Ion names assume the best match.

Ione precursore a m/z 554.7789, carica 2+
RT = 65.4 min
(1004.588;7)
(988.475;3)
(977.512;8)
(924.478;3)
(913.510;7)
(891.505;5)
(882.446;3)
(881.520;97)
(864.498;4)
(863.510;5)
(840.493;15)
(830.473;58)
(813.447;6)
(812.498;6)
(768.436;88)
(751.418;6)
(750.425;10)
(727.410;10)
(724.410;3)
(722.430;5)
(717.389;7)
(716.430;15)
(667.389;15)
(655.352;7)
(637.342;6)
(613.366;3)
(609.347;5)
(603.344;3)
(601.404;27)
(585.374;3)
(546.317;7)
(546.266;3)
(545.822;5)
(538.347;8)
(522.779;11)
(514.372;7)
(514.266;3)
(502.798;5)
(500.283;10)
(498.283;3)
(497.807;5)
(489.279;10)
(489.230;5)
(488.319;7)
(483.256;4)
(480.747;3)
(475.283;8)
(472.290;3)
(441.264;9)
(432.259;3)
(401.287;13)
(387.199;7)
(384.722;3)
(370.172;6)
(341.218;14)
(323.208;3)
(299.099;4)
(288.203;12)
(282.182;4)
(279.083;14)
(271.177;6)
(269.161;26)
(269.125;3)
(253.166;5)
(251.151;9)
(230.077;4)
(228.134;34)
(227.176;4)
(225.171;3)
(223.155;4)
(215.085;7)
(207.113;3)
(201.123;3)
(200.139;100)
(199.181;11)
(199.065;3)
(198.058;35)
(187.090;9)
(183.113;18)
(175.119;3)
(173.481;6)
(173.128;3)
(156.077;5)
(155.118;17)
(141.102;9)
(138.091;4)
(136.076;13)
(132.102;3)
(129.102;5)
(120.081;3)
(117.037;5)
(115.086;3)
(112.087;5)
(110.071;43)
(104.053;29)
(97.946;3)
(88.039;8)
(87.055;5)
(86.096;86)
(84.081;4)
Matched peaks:
mz,ion
132.102,y1
288.203,y2
401.287,y3
514.372,y4
601.404,y5
716.430,y6
830.473,y7
977.512,y8
279.083,b2
489.230,b8 2+
271.177,y2-NH3
813.447,y7-NH3
913.510,y8-CH4SO
480.747,y8-NH3 2+
215.085,b2-CH4SO
522.779,prec-CH4SO 2+
546.266,prec-NH3 2+
86.096,Imm-L/I
87.055,Imm-N
88.039,Imm-D
104.053,Imm-M
112.087,Imm-R-NH3
Putative IDs:
* MM[Oxidation]NDSILRL (0.80)
* M[Oxidation]MNDSILRL (0.15)
Protein match: Antiviral innate immune response receptor RIG-I (RIGI, O95786)
Protein positions: 760-768
Species: Homo sapiens
Precursor neutral mass: 1107.543 Da

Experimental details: The sample comes from Homo sapiens. Conditions of this sample: run type: fraction series; strain: SK-N-MC expressing HLA-A*02:01; material: cells; health: Ewing sarcoma; treatment: interferon gamma; dose: 100 IU/mL; time: 24 h; extract: HLA class I peptides (bb7.2 immunoprecipitation); fraction: 7. Undigested sample; no protease applied. Mass spectrometer Orbitrap Fusion, fragmentation HCD.